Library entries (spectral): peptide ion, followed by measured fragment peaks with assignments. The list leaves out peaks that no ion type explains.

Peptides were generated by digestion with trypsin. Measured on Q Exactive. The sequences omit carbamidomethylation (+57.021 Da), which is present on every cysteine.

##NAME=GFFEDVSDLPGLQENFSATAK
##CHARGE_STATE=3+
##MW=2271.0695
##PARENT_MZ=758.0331
177.102 [13] [a2] 187.108 [4] [y4-NH3++] 205.097 [6] [b2] 215.103 [4] [internal DV]
218.150 [5] [y2] 268.166 [7] [internal LPG] 277.118 [10] [internal FE] 319.198 [9] [y3]
352.166 [7] [b3] 390.234 [7] [y4] 392.145 [16] [internal FED] 396.225 [10] [internal PGLQ]
477.267 [15] [y5] 525.266 [5] [internal PGLQE] 596.236 [4] [b5] 624.338 [10] [y6]
639.311 [4] [internal PGLQEN] 695.303 [5] [b6] 738.379 [22] [y7] 849.413 [5] [y8-H2O]
867.421 [38] [y8] 977.471 [11] [y9-H2O] 978.457 [20] [y9-NH3] 995.480 [30] [y9]
1108.563 [8] [y10] 1165.586 [21] [y11] 1244.619 [5] [y12-H2O] 1245.622 [15] [y12-NH3]
1262.640 [100] [y12]
//
P(correct): 99%